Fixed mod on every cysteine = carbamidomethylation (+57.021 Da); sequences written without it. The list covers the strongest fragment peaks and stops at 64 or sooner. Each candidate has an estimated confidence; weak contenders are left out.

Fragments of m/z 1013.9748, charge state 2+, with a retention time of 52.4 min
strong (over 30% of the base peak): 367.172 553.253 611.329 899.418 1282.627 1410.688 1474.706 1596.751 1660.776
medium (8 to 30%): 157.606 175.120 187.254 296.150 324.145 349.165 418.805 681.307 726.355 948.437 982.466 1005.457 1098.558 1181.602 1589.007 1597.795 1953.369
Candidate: TQHWQTM[Oxidation]TTAVDAAFFR (99%)
Calculated monoisotopic mass: 2025.9367 Da; Intensity explained: 60%; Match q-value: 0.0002; Taxon: Aspergillus brasiliensis; Precursor neutral mass: 2025.935 Da; Residues whose order the peaks leave open: T1-Q2, T6-M7, T8-V11, A13-F16
Annotation: 175.120 y1; 296.150 int. HW-CO; 324.145 int. HW; 349.165 b3-H2O; 367.172 b3; 553.253 b4; 611.329 y5; 681.307 b5; 726.355 y6; 899.418 y15++; 1005.457 parent-NH3++; 1098.558 y10; 1474.706 y13; 1660.776 y14

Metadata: Sample: Aspergillus brasiliensis CBS 101740. Recorded for this sample: strain: CBS 101740; material: conidia; treatment: untreated control; dose: 0 J/cm2. Protein digestion was performed with trypsin. Run on Q Exactive HF.